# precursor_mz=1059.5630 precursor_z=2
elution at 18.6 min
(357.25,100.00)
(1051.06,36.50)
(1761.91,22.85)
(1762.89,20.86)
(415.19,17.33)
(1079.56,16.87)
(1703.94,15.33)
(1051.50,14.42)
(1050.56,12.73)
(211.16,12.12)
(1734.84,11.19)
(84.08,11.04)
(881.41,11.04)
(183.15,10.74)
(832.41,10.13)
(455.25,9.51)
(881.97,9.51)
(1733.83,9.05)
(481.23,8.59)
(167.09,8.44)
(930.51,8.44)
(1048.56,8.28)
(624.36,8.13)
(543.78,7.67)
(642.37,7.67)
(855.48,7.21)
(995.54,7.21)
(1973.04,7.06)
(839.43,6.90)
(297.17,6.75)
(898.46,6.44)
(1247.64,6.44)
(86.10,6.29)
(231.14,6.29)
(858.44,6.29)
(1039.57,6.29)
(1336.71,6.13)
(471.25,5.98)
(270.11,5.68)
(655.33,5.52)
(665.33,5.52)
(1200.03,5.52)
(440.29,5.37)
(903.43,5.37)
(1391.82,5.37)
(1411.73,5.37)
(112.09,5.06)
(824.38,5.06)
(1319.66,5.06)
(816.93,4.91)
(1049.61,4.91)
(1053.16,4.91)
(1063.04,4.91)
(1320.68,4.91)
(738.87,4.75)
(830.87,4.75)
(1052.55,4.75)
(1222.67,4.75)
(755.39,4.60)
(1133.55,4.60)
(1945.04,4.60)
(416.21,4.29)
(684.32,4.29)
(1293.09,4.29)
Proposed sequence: EERPPPYPLPSGVGEGVPIK
Reliability: 0.90
PTMs: none; Molecular formula: C97H152N24O29; Share of listed intensity explained: 54%; Bonds covered: 8 of 19; Protein match: Uncharacterized protein LOC726347 (LOC726347, A0A7M7MY95); Location: 248-267; Protein's organism: Apis mellifera; Precursor neutral mass: 2117.111 Da; Order not shown by the fragments: P6-L9, P10-S11, V13-G14, E15-V17, P18-K20
Peak identities: 84.08 immonium K-NH3, 86.10 immonium L/I, 112.09 immonium R-NH3, 357.25 y3, 415.19 b3, 471.25 int(PYPL), 624.36 y6-H2O, 642.37 y6, 738.87 b14++, 755.39 y15++, 855.48 y9, 881.41 b17++, 930.51 y18++, 1039.57 y11, 1050.56 p-H2O++, 1051.06 p-NH3++, 1079.56 b9, 1320.68 b12, 1703.94 y17, 1761.91 b17, 1762.89 b17 13C

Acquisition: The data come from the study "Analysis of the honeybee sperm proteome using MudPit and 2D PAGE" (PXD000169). The origin of the sample is Apis mellifera. Sample details: material: sperm; time: adult male, 2-3 weeks after emergence; method: MudPIT, strong cation exchange then C18, Agilent QTOF. Digestion enzyme: trypsin.